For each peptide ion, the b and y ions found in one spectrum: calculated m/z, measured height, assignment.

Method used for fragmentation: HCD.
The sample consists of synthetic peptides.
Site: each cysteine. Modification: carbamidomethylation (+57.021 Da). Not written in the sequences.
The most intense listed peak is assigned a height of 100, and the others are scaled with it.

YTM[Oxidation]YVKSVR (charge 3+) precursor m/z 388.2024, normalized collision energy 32
175.119  25 y1, 274.187  8 y2, 361.219  47 y3, 376.227  27 y6 2+, 412.154  10 b3, 449.744  17 y7 2+, 489.314  75 y4, 500.268  28 y8 2+,
588.383  64 y5, 751.446  100 y6

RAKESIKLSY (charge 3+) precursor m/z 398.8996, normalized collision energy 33
178.624  3 b3 2+, 182.081  100 y1, 228.146  45 b2, 243.145  31 b4 2+, 269.113  32 y2, 286.661  8 b5 2+, 312.192  2 y5 2+, 343.203  4 b6 2+,
356.240  55 b3, 382.197  2 y3, 407.251  27 b7 2+, 463.793  25 b8 2+, 485.283  16 b4, 507.309  21 b9 2+, 510.292  29 y4, 572.315  21 b5,
623.376  7 y5, 685.399  38 b6, 710.408  6 y6, 813.494  11 b7

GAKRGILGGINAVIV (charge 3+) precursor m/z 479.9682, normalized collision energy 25
118.086  17 y1, 231.170  26 y2, 462.293  3 b10 2+, 519.314  23 b11 2+, 554.833  100 b12 2+, 583.367  2 b6, 591.372  2 y12 2+, 604.367  91 b13 2+,
660.909  15 b14 2+, 696.452  3 b7, 923.578  2 b10, 1108.659  1 b12

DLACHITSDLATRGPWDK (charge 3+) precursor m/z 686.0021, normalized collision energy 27
147.113  20 y1, 229.118  60 b2, 300.155  20 b3, 522.285  100 y9 2+, 597.245  20 b5, 673.839  60 y12 2+, 710.329  20 b6, 730.381  60 y13 2+,
798.910  100 y14 2+, 878.925  60 y15 2+, 914.444  100 y16 2+, 955.447  60 b17 2+, 1013.436  40 b9

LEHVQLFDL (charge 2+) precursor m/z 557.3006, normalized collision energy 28
132.102  50 y1, 247.129  86 y2, 304.164  4 b5 2+, 360.706  5 b6 2+, 380.193  19 b3, 394.197  8 y3, 434.240  3 b7 2+, 479.261  23 b4,
491.753  14 b8 2+, 507.281  3 y4, 607.320  54 b5, 720.404  100 b6, 867.472  55 b7, 982.499  73 b8

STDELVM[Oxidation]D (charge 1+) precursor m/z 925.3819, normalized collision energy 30
189.087  11 b2, 281.080  93 y2, 304.114  29 b3, 380.149  66 y3, 433.157  100 b4, 546.241  70 b5, 645.309  14 b6

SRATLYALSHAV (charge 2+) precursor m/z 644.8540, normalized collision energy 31
189.123  7 y2, 244.140  3 b2, 299.171  4 y6 2+, 326.182  34 y3, 382.208  7 b7 2+, 413.214  20 y4, 416.225  3 b4, 438.751  6 b8 2+,
482.267  10 b9 2+, 526.298  6 y5, 529.309  6 b5, 550.796  86 b10 2+, 586.315  100 b11 2+, 597.336  4 y6, 692.373  11 b6, 760.399  9 y7,
763.410  24 b7, 876.494  35 b8, 963.526  83 b9, 1045.568  3 y10, 1100.585  4 b10